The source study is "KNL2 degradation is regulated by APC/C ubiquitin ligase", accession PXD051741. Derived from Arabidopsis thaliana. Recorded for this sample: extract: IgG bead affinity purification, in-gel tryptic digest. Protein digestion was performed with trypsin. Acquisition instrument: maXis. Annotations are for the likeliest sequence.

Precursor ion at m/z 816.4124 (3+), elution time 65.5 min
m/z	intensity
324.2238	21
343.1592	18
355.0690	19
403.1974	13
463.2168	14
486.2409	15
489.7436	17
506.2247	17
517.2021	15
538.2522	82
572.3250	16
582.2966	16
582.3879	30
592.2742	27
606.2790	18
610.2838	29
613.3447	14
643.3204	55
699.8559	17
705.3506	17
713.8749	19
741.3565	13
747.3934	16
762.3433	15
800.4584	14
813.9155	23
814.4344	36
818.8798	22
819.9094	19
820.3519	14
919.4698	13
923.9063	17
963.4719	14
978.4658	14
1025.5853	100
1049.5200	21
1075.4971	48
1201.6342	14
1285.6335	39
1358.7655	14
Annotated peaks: internal-DAVG 343.1592, b4 463.2168, y11++ 538.2522, y6 606.2790, y13++ 643.3204, y14++ 699.8559, y7 705.3506, b9 978.4658, b10 1049.5200, y11 1075.4971, y13 1285.6335
Match: AYLDSESVIAIPLPSDAVGETGSR (prob. 90%)
Modifications: none
Chemical formula: C106H171N27O39
Calculated mass: 2446.2227 Da
Precursor mass error: -3.0 ppm
Intensity explained: 36%
Backbone bonds with an ion: 7 of 23
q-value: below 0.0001
Observed mass: 2446.215 Da
Order not shown by the fragments: A1-D4, S5-I9, P12-L13, P14-A17, G19-R24